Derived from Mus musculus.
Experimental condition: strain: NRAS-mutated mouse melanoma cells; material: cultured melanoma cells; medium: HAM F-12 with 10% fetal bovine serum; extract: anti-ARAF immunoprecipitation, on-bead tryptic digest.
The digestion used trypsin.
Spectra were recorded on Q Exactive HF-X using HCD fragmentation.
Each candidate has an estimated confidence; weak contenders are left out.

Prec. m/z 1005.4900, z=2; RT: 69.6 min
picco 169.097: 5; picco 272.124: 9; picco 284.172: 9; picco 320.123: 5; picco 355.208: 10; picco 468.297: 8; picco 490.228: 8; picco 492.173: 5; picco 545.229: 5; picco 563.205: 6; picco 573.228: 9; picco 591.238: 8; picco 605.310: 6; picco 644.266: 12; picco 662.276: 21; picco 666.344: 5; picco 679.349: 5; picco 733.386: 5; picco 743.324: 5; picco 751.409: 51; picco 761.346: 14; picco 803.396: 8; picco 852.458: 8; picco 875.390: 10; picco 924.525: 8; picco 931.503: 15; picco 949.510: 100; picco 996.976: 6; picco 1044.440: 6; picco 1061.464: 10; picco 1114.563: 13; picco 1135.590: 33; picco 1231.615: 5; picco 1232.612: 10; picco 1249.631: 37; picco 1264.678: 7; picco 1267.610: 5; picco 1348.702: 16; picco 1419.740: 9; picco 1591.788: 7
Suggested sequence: VGDFGDAVNWPTPGEIAHK
ID confidence: secure, 99%
Mods: none | Calculated monoisotopic mass: 2008.9643 Da | Intensity explained: 83% | Bond coverage: 12 of 18 | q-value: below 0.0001 | Protein: La-related protein 1 (Larp1, Q6ZQ58) | Residues whose order the peaks leave open: V1-D3, G5-D6, P13-E15, H18-K19
Ions assigned:
m/z 949.510: y9+
m/z 751.409: y7+
m/z 1249.631: y11+
m/z 1135.590: y10+
m/z 662.276: b7+
m/z 1348.702: y12+
m/z 931.503: y9-H2O+
m/z 761.346: b8+
m/z 644.266: b7-H2O+
m/z 1232.612: y11-NH3+
m/z 875.390: b9+
m/z 355.208: y3+
m/z 1061.464: b10+
m/z 1419.740: y13+
m/z 272.124: b3+
m/z 284.172: y2+
m/z 573.228: b6-H2O+
m/z 852.458: y8+
m/z 468.297: y4+
m/z 591.238: b6+
m/z 1591.788: y15+
m/z 1044.440: b10-NH3+
m/z 996.976: prec-NH3++
m/z 320.123: internal-GDF
m/z 1231.615: y11-H2O+
m/z 666.344: y12-NH3++